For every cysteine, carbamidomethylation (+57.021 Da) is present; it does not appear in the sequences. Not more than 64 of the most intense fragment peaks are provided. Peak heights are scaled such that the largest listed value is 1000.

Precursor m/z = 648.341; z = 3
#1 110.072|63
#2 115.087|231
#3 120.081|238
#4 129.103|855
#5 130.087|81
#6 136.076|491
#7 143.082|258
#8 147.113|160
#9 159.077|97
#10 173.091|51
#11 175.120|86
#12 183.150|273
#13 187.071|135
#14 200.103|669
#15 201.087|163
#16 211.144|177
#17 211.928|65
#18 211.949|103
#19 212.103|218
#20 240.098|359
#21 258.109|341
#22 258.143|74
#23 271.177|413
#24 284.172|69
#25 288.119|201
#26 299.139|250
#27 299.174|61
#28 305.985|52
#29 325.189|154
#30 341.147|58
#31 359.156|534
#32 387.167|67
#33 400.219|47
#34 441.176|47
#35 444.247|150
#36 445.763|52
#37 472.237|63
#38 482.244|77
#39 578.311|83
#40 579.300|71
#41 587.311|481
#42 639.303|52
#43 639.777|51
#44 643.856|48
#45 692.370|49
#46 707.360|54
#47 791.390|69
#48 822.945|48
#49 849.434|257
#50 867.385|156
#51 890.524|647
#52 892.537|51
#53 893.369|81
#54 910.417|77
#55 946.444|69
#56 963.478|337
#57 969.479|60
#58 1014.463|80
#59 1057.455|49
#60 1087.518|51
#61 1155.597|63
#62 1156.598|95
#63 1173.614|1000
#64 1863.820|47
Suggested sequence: AAGVTGEAIPINGGTNHVHK (confidence 99%)
PTMs: none | Theoretical neutral mass: 1942.0021 Da | Organism: Clostridioides difficile
Annotated peaks: y11 = 1173.614; y1-H2O = 129.103; b3 = 200.103; internal TGEA = 359.156; y11^2 = 587.311; a4 = 271.177; internal GEA-H2O = 240.098; internal GEA = 258.109; y9 = 963.478; b2 = 143.082; y8 = 849.434; a2 = 115.087; internal TGE = 288.119; y1 = 147.113; internal PIN = 325.189; y11-NH3 = 1156.598; y11-H2O^2 = 578.311; y1-NH3 = 130.087; y9^2 = 482.244; internal GVT = 258.143; y9-NH3 = 946.444; y2 = 284.172; y11-H2O = 1155.597; imm(H) = 110.072; b4 = 299.174; y12^2 = 643.856; b5 = 400.219

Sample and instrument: The sample is from Clostridioides difficile 630. Conditions of this sample: strain: 630; material: spores; extract: total spore proteins, urea 8 M. Proteolysis was carried out with trypsin. Measured on Q Exactive HF (HCD).